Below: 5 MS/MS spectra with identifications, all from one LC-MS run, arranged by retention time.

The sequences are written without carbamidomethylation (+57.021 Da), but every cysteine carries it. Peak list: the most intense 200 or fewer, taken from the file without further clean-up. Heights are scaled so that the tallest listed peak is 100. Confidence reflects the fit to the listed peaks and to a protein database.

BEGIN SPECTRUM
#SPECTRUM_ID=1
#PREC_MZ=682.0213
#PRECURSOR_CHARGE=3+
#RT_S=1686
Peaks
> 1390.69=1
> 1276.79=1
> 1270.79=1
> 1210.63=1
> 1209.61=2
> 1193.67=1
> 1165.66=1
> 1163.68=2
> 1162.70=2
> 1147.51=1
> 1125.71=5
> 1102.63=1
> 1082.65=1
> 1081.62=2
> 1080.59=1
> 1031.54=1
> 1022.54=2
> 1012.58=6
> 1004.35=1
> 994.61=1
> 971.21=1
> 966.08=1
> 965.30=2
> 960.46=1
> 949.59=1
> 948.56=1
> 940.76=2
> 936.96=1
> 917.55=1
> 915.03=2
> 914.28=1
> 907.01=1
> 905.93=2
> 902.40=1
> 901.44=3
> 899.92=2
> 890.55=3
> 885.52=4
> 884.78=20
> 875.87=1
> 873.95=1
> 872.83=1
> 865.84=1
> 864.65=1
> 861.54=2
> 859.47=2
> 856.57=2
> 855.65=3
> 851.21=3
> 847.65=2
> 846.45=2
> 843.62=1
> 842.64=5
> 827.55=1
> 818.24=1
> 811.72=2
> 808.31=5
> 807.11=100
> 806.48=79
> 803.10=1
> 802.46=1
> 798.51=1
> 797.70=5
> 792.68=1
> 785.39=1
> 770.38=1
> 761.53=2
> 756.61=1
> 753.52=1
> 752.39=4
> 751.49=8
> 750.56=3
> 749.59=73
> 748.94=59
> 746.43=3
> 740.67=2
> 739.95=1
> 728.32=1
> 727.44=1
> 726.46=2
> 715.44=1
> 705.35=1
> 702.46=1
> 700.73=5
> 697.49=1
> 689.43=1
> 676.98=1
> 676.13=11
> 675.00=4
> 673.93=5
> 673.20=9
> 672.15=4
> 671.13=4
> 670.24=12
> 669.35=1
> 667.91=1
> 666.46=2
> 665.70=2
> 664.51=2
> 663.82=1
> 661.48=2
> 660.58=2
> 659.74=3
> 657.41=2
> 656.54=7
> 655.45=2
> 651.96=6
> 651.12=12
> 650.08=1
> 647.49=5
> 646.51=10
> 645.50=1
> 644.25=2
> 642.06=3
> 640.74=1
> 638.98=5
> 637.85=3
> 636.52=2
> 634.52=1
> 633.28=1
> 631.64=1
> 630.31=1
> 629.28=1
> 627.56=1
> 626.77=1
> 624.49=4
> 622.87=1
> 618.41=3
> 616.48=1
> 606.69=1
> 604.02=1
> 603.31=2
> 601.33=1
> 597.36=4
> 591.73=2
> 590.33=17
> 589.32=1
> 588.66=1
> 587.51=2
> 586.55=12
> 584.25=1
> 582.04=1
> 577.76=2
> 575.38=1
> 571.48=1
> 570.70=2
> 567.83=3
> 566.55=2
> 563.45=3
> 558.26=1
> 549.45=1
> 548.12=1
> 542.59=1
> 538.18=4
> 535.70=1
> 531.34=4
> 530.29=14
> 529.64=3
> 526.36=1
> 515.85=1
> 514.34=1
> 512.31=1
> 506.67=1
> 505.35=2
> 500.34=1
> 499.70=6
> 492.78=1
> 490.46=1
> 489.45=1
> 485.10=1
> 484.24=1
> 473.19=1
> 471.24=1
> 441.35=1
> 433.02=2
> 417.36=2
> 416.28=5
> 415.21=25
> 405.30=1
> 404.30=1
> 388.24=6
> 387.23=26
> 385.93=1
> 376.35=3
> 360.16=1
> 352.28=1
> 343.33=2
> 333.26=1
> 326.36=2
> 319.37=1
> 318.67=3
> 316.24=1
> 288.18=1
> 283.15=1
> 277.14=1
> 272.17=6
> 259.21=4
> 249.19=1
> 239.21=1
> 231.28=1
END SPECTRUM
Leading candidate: EFGVDPVEGHLIN(deam)GHVPVK (very high, 98%)
Mods: deamidation on N13
Precursor error: -0.2 ppm
Backbone bonds with an ion: 8 of 18
Fragment matches:
* 343.33 = y3
* 415.21 = b4-18
* 416.28 = b4-18+i
* 530.29 = b5-18
* 531.34 = b5-18+i
* 586.55 = y11(2+)
* 590.33 = y17(3+)
* 618.41 = y6-18
* 636.52 = y6
* 651.12 = y12(2+)
* 676.13 = prec-18(3+)
* 748.94 = y14(2+)
* 751.49 = y7
* 752.39 = y7+i
* 806.48 = y15(2+)
* 846.45 = y8-18
* 884.78 = y17(2+)

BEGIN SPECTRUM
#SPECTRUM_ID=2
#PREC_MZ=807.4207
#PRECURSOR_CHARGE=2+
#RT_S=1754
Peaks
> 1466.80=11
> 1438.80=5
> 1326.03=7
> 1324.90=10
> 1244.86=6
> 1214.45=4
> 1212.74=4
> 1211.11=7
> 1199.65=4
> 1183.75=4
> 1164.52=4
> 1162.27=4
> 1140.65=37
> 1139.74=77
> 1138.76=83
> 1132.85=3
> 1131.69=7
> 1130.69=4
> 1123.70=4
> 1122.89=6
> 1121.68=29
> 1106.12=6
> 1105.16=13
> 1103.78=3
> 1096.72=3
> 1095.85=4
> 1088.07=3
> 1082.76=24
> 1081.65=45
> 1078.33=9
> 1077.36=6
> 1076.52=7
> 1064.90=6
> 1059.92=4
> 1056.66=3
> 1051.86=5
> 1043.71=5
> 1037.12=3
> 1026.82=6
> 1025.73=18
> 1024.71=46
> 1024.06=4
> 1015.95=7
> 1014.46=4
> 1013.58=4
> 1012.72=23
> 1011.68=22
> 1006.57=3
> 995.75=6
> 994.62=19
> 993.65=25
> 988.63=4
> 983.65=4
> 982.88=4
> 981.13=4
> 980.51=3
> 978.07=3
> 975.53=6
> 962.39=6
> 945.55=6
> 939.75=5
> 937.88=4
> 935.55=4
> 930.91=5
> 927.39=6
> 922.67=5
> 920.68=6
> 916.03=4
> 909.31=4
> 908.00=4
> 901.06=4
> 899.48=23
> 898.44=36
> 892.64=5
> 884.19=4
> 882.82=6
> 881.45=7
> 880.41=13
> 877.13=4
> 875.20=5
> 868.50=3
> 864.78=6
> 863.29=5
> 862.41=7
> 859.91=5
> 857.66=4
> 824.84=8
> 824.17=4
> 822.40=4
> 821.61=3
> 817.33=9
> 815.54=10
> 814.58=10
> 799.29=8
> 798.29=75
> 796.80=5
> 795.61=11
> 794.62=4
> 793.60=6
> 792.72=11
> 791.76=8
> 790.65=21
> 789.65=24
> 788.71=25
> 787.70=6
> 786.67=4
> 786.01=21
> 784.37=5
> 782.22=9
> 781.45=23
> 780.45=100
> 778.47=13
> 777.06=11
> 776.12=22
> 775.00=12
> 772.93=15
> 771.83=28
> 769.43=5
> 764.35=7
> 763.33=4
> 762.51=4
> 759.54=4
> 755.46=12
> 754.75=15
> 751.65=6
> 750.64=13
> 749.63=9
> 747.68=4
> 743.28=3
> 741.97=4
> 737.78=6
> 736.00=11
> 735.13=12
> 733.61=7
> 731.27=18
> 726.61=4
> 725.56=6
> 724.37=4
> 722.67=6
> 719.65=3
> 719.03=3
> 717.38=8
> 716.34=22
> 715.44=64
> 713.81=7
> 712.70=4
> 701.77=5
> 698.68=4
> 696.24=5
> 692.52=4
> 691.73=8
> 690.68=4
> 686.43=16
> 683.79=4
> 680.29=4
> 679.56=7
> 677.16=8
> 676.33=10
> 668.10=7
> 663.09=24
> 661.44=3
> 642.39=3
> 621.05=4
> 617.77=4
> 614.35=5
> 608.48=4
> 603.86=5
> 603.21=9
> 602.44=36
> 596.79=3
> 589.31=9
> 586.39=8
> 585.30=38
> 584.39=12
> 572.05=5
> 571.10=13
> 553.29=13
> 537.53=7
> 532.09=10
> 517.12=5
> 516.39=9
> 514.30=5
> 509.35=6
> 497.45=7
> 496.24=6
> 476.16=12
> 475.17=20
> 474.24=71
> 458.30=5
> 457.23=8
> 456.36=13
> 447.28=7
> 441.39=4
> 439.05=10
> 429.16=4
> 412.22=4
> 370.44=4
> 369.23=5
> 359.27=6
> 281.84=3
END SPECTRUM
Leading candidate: GSSGWGGPLVIQPTEK via the M+1 peak (very high, 99%)
Mods: none
Backbone bonds with an ion: 13 of 15
Fragment matches:
* 447.28 = a5
* 456.36 = y4-18
* 474.24 = y4
* 514.30 = b6-18
* 584.39 = y5-18
* 589.31 = b7
* 602.44 = y5
* 663.09 = y12(2+)
* 686.43 = b8
* 691.73 = y13(2+)
* 715.44 = y6
* 716.34 = y6+i
* 735.13 = y14(2+)
* 778.47 = y15(2+)
* 798.29 = prec-18(2+)
* 814.58 = y7
* 880.41 = b10-18
* 881.45 = b10-18+i
* 898.44 = b10
* 899.48 = b10+i
* 993.65 = b11-18
* 994.62 = b11-18+i
* 1011.68 = b11
* 1024.71 = y9
* 1025.73 = y9+i
* 1081.65 = y10
* 1082.76 = y10+i
* 1121.68 = b12-18 or y11-17
* 1138.76 = y11
* 1324.90 = y12
* 1326.03 = y12+i
* 1466.80 = b15

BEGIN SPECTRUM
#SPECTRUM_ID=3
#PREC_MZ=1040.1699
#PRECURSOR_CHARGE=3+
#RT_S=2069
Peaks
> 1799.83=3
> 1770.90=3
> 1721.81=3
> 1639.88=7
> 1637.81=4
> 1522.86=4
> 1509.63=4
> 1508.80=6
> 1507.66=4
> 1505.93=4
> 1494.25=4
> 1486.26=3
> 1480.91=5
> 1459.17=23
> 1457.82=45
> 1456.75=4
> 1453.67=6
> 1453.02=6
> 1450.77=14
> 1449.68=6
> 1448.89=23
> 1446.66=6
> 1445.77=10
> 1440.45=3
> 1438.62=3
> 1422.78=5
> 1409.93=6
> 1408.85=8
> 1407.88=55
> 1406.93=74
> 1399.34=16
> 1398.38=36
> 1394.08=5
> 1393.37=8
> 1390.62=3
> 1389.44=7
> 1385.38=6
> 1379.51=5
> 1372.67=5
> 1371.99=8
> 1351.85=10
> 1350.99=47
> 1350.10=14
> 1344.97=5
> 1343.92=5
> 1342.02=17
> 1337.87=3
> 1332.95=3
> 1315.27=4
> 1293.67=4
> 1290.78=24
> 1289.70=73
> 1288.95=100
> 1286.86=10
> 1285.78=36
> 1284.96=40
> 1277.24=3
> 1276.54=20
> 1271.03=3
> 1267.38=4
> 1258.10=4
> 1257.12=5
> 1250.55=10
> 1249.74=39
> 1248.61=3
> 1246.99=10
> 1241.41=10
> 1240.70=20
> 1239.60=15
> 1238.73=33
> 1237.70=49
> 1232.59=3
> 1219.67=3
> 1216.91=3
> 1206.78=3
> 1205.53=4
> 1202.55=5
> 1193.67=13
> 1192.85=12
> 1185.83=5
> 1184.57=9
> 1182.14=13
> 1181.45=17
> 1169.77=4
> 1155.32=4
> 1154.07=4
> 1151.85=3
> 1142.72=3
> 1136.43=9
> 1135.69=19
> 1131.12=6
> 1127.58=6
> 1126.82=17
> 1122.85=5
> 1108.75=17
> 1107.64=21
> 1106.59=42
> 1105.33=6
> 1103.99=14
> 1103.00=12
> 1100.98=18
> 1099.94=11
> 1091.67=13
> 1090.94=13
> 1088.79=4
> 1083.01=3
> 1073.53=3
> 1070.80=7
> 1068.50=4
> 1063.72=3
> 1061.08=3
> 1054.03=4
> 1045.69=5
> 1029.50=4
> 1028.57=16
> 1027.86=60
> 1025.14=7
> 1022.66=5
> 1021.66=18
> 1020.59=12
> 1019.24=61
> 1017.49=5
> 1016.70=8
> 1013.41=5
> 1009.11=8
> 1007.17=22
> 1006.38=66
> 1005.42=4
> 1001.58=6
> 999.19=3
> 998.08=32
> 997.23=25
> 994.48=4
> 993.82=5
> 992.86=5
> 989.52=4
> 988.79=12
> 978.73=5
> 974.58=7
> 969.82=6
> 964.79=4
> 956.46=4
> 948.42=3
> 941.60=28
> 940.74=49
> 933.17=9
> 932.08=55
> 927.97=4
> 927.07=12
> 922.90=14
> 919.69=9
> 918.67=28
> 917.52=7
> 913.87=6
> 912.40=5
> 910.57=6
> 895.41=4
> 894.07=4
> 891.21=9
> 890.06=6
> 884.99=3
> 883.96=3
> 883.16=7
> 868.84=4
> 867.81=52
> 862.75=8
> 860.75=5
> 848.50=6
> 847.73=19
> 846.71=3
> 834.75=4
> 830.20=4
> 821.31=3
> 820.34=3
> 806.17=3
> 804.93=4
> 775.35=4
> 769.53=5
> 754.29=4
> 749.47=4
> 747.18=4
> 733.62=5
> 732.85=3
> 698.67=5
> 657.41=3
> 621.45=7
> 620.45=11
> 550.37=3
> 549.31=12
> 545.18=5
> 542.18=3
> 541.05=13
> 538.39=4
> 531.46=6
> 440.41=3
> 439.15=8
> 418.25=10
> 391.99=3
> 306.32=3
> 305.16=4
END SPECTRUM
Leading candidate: GGIFYSMGVTQHATGTDGVMSTANLAMITGK via the M+2 peak (high, 85%); GGIFYSMGVTQ(deam)HATGTDGVMSTANLAMITGK via the M+1 peak (very low, 10%)
Deamidation and a 13C precursor both add about 1 Da.
Mods: none
Backbone bonds with an ion: 21 of 30
Fragment matches, taking the likeliest candidate:
* 305.16 = y3
* 418.25 = y4
* 538.39 = b5
* 549.31 = y5
* 550.37 = y5+i
* 620.45 = y6
* 847.73 = y8
* 891.21 = b18(2+)
* 912.40 = b9
* 918.67 = y9
* 919.69 = y9+i
* 940.74 = b19(2+)
* 988.79 = y20(2+)
* 997.23 = b20-18(2+)
* 1006.38 = b20(2+)
* 1013.41 = b10
* 1019.24 = y10
* 1020.59 = y30(3+)
* 1099.94 = b22(2+)
* 1103.00 = y22(2+)
* 1106.59 = y11
* 1107.64 = y11+i
* 1126.82 = b23-18(2+)
* 1135.69 = b23(2+)
* 1181.45 = y24(2+)
* 1192.85 = b24(2+)
* 1237.70 = y12
* 1238.73 = y12+i
* 1246.99 = y25(2+)
* 1284.96 = b26(2+)
* 1350.10 = b27(2+)
* 1406.93 = b28(2+)
* 1450.77 = b14
* 1507.66 = b15
* 1508.80 = y15
* 1509.63 = y15+i

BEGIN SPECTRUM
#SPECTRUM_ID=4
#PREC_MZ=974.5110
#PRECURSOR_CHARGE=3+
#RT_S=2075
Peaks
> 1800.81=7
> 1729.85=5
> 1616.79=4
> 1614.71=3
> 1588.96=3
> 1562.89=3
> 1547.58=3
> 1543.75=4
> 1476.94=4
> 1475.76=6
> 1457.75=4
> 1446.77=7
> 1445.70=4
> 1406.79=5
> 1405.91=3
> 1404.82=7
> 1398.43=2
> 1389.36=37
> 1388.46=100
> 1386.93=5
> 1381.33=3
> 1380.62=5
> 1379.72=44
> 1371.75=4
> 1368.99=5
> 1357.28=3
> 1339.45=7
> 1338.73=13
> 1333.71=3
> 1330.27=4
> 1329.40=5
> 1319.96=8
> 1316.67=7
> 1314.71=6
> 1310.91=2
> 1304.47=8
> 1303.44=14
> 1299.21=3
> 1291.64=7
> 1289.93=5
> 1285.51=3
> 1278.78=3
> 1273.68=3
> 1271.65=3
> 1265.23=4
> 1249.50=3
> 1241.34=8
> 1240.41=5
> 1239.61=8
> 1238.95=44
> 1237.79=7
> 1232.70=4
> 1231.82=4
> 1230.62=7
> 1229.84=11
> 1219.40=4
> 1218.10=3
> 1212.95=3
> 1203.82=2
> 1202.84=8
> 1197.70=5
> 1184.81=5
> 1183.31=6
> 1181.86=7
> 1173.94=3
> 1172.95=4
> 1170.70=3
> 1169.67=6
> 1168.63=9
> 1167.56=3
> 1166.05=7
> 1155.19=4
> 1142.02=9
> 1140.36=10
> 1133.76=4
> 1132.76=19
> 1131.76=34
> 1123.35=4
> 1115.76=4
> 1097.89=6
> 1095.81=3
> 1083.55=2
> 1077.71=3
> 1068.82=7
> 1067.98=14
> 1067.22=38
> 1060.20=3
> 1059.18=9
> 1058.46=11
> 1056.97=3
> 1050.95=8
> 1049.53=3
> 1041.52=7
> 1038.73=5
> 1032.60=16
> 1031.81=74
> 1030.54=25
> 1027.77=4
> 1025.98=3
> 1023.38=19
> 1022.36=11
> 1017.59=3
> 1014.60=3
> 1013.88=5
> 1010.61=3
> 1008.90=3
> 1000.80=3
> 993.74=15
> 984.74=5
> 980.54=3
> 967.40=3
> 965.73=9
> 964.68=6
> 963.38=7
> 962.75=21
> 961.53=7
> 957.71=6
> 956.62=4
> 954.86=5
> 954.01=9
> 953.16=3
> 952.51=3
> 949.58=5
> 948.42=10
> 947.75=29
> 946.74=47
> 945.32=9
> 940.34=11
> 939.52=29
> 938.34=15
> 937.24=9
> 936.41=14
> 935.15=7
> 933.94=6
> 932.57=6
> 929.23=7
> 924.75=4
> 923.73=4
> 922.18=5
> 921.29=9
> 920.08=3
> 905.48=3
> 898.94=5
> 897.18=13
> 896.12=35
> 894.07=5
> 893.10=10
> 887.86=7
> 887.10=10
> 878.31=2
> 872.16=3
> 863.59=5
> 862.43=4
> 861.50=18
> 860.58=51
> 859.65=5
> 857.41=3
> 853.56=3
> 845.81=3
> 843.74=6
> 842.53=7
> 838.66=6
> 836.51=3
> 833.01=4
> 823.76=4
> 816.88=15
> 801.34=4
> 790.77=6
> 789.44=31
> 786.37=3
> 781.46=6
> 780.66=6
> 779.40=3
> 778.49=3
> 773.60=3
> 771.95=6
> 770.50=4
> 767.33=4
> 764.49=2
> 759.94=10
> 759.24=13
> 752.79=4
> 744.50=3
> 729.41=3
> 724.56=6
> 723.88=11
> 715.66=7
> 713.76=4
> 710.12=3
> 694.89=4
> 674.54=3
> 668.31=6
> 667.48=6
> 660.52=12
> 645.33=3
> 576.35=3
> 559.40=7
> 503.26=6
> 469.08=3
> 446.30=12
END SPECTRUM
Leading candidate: NAVRPGEVLPN(deam)GQIADSATGIAETLEAVK (high, 85%); NAVRPGEVLPNGQ(deam)IADSATGIAETLEAVK (very low, 10%)
The site of the modification is ambiguous.
Mods: deamidation on N11
Precursor error: -1.0 ppm
Backbone bonds with an ion: 16 of 28
Fragment matches, taking the likeliest candidate:
* 446.30 = y4
* 559.40 = y5
* 660.52 = y6
* 723.88 = b14(2+)
* 759.24 = b15(2+)
* 789.44 = y7
* 816.88 = b16(2+)
* 860.58 = y8 or b17(2+)
* 896.12 = b18(2+)
* 945.32 = y19(2+)
* 946.74 = b19(2+)
* 993.74 = y20(2+)
* 1030.54 = y10
* 1031.81 = b21(2+)
* 1067.22 = b22(2+)
* 1131.76 = y11 or b23(2+)
* 1229.84 = b25-18(2+)
* 1238.95 = b25(2+)
* 1303.44 = b26(2+)
* 1333.71 = b13
* 1338.73 = b27(2+)
* 1388.46 = b28(2+)
* 1446.77 = b14
* 1475.76 = y15
* 1476.94 = y15+i

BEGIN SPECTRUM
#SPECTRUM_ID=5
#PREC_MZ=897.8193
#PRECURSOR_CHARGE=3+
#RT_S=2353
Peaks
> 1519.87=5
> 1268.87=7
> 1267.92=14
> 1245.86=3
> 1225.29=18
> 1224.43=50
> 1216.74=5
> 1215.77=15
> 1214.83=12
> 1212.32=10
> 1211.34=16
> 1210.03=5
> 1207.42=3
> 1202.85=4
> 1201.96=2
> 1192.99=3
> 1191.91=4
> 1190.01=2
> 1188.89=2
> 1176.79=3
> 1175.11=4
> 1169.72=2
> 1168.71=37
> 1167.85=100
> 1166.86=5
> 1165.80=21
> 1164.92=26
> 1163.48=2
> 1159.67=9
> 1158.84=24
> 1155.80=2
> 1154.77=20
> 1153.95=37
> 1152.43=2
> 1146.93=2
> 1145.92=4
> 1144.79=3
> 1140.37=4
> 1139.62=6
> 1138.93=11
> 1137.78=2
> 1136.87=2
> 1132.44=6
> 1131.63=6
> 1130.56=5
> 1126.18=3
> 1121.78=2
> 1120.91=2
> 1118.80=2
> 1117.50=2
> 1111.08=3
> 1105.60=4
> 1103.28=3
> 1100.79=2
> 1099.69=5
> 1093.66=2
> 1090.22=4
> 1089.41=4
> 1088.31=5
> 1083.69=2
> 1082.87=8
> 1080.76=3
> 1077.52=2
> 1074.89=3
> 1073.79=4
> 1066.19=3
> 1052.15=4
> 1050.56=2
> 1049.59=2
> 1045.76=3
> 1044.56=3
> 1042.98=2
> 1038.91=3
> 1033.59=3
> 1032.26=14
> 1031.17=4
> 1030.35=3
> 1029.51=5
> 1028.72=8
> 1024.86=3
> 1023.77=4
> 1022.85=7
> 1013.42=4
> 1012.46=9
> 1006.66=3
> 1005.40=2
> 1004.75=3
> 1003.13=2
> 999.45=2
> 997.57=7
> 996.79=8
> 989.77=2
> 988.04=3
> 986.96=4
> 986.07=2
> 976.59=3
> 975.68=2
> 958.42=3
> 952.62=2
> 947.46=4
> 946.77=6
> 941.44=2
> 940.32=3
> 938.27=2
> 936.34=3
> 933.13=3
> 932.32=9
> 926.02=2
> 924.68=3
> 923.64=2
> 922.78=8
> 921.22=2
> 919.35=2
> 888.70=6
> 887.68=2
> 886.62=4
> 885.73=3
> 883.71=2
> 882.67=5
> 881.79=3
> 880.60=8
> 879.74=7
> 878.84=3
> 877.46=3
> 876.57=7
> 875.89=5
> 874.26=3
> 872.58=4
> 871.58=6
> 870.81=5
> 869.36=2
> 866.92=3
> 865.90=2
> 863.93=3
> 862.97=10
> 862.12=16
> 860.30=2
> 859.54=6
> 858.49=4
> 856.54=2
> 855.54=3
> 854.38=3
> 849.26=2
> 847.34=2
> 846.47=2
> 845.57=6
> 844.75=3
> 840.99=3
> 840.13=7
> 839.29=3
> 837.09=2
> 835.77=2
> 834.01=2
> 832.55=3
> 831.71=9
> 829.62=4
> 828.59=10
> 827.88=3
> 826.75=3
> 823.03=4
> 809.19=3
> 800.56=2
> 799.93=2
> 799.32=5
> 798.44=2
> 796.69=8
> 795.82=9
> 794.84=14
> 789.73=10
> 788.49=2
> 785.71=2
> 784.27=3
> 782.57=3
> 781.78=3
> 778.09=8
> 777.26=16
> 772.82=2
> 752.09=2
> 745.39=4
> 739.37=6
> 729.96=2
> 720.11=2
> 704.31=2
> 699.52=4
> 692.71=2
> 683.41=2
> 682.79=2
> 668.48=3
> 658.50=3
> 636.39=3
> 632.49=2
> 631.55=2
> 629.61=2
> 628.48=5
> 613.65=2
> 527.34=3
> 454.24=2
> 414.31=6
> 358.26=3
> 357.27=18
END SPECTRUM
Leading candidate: GVIDPSVMVTHIGGIDSIAEATLGLPK via the M+1 peak (very high, 99%)
Mods: none
Backbone bonds with an ion: 13 of 26
Fragment matches:
* 357.27 = y3
* 358.26 = y3+i
* 414.31 = y4
* 527.34 = y5
* 628.48 = y6
* 629.61 = y6+i
* 668.48 = b7
* 699.52 = y7
* 828.59 = y8
* 829.62 = y8+i
* 932.32 = b19(2+)
* 1012.46 = y20(2+) or y10
* 1032.26 = b21(2+)
* 1099.69 = y11
* 1100.79 = y11+i
* 1138.93 = b23(2+)
* 1153.95 = y23(2+)
* 1158.84 = b24-18(2+)
* 1167.85 = b24(2+)
* 1211.34 = y24(2+)
* 1214.83 = y12
* 1224.43 = b25(2+)
* 1267.92 = y25(2+)

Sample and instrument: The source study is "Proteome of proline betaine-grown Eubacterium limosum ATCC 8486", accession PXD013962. Taxon: Eubacterium limosum. Experimental condition: strain: ATCC 8486; material: cells; medium: defined medium with 50 mM proline betaine; treatment: growth substrate proline betaine. Cleavage enzyme: trypsin. Mass spectrometer used: Orbitrap Fusion. Low-resolution MS/MS; allow 0.5 m/z on fragment masses.